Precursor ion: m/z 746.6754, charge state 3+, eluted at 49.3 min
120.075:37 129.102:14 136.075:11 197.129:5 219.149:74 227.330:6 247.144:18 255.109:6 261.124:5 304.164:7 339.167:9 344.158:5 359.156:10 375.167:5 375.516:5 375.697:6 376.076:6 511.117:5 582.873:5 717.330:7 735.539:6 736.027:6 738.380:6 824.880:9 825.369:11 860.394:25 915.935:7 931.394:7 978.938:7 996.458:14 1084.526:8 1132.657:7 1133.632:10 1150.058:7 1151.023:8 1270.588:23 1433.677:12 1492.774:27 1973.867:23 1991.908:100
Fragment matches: y9 (1084.53) | y11 (1270.59) | y12 (1433.68) | y12^2+ (717.33) | y14^2+ (824.88) | y15^2+ (860.39) | y18 (1991.91) | y18^2+ (996.46) | b2 (247.14) | b3 (304.16) | y18-H2O (1973.87) | a2 (219.15) | internal-GSQA (344.16) | imm(Y) (136.08)
Proposed peptide: FVGSQATNYGEDLTKNHDEL
Reliability: 0.90
Elemental formula: C96H144N26O36 | Calculated mass: 2237.0237 Da | Mass error: -8.6 ppm | Bonds covered: 7 of 19 | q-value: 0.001 | From protein: Reticulocalbin-1 (RCN1, Q15293) | Organism: Homo sapiens | Measured neutral mass: 2237.004 Da

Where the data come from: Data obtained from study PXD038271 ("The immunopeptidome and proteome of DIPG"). The sample was taken from Homo sapiens. Immunopeptidomics of patient-derived diffuse intrinsic pontine glioma (DIPG) cell lines to find HLA class I-presented peptide targets for immunotherapy. Four HLA-A*02:01-positive cell lines were lysed and HLA complexes captured sequentially, first with the anti-HLA-A2 antibody BB7.2, then with the pan class I antibody W6/32, giving one run per antibody per line. Recorded for this sample: strain: SU-DIPG35; material: cultured cells; health: diffuse intrinsic pontine glioma; medium: tumor stem medium; extract: HLA-A2 peptide pull-down (BB7.2); method: Q Exactive Plus, nanoLC-MS/MS DDA. Protease treatment was omitted before the peptides were measured.